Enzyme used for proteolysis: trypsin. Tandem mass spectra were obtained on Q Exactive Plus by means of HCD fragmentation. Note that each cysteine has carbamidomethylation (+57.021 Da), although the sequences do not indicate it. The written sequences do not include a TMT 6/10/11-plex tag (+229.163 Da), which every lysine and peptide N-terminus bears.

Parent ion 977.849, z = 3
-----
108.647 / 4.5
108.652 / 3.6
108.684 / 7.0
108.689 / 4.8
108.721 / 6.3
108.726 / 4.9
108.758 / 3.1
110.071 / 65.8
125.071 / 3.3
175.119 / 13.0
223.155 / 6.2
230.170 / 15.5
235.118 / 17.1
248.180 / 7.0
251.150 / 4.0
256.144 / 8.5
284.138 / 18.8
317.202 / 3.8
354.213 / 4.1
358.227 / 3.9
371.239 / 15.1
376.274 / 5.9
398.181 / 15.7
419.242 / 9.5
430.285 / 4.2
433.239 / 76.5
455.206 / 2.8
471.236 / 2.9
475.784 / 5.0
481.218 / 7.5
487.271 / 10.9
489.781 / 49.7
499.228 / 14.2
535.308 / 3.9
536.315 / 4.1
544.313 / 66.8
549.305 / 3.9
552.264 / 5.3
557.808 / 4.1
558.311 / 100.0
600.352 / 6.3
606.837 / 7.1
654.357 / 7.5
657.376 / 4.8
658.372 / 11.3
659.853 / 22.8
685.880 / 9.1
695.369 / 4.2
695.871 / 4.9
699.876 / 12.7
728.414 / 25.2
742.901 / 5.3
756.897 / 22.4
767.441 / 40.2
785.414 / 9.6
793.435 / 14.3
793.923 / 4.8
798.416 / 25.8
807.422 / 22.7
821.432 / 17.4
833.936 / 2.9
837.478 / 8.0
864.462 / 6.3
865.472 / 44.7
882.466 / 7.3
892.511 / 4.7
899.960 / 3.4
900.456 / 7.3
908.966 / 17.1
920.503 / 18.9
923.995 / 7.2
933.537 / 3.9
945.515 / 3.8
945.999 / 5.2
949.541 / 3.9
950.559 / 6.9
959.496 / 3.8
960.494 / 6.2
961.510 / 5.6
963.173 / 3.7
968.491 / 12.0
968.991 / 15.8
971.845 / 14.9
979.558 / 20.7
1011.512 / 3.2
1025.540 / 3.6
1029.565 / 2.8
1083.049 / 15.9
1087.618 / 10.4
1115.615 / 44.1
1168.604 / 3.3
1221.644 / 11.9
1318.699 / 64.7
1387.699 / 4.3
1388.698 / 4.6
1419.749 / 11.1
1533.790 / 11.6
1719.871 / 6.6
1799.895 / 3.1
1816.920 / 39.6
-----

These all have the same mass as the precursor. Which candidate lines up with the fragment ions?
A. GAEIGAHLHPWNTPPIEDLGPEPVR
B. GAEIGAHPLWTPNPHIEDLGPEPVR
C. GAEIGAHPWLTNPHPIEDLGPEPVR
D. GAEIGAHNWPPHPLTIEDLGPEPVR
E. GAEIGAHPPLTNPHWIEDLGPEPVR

A, i.e. GAEIGAHLHPWNTPPIEDLGPEPVR.

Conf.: near certain, 99%
Annotated peaks:
m/z 110.07: imm H
m/z 175.12: y1
m/z 223.16: int HL-CO
m/z 230.17: whole tag
m/z 235.12: int HP
m/z 251.15: int HL
m/z 256.14: int PW-CO
m/z 284.14: int PW
m/z 354.21: y3-NH3
m/z 358.23: b2
m/z 371.24: y3
m/z 398.18: int PWN
m/z 433.24: b7++
m/z 487.27: b3
m/z 489.78: b8++
m/z 499.23: int PWNT
m/z 549.31: b9-H2O++
m/z 552.26: int PPIED
m/z 558.31: b9++
m/z 600.35: b4
m/z 606.84: b10++
m/z 654.36: y6
m/z 657.38: b5
m/z 659.85: y12++
m/z 699.88: b11++
m/z 728.41: b6
m/z 756.90: b12++
m/z 767.44: y7
m/z 798.42: b13-H2O++
m/z 807.42: b13++
m/z 837.48: a7
m/z 864.46: y8-H2O
m/z 865.47: b7
m/z 882.47: y8
m/z 899.96: y16-H2O++
m/z 900.46: y16-NH3++
m/z 908.97: y16++
m/z 968.49: y17-H2O++
m/z 968.99: y17-H2O++ iso1
m/z 971.85: prec-H2O+++
m/z 1011.51: y9
m/z 1025.54: b17++
m/z 1083.05: b18++
m/z 1087.62: a9
m/z 1115.62: b9
m/z 1221.64: y11
m/z 1318.70: y12
m/z 1419.75: y13
m/z 1533.79: y14
m/z 1719.87: y15
m/z 1799.90: y16-NH3
m/z 1816.92: y16